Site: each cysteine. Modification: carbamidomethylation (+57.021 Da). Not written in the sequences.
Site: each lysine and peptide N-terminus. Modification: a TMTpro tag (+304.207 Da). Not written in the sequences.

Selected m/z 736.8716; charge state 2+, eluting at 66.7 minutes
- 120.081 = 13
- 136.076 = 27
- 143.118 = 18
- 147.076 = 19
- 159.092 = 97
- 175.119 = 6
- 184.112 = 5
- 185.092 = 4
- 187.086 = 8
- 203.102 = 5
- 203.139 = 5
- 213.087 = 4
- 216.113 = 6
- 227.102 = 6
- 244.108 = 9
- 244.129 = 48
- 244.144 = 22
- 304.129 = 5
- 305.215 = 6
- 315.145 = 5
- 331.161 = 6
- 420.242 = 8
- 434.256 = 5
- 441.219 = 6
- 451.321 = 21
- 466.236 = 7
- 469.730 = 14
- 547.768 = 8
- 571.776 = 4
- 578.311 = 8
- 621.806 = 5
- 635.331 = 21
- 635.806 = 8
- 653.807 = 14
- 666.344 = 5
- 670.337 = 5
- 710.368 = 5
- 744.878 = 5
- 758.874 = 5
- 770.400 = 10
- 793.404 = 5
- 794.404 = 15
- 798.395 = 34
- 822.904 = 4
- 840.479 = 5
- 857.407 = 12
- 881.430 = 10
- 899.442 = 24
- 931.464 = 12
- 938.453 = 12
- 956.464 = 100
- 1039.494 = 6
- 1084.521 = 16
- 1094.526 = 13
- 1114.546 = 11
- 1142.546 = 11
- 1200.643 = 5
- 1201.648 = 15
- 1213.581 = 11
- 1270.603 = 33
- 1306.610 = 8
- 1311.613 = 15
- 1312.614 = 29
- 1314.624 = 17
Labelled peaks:
* 203.139 = y2
* 420.242 = b1
* 578.311 = b3
* 635.331 = b4
* 798.395 = b5
* 899.442 = b6
* 956.464 = b7
* 1142.546 = b8
* 1213.581 = b9
* 1270.603 = b10
* 881.430 = b6-H2O
* 938.453 = b7-H2O
* 770.400 = a5
* 1114.546 = a8
* 216.113 = GW-CO internal
* 244.108 = GW internal
* 315.145 = GWA internal
* 136.076 = imm(Y)
* 159.092 = imm(W)
* 305.215 = intact tag
Putative peptide: DGTGYTGWAGIA, probability 0.99
Chemical formula: C60[13C]7H98N14[15N]2O21 | Monoisotopic mass: 1471.7268 Da | Matched intensity: 49% | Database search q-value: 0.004 | Protein: Glutathione S-transferase LANCL1 (Lancl1, O89112) | Protein positions: 58-69 | Organism: Mus musculus | Order taken from the database: G2-T3, I11-A12

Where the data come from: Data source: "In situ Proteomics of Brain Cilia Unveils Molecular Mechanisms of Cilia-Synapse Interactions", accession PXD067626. Material from Mus musculus was analysed. The sample: extract: streptavidin-enriched biotinylated proteins; fraction: fraction 5. The digesting enzyme was trypsin. For these spectra the fragmentation method was HCD.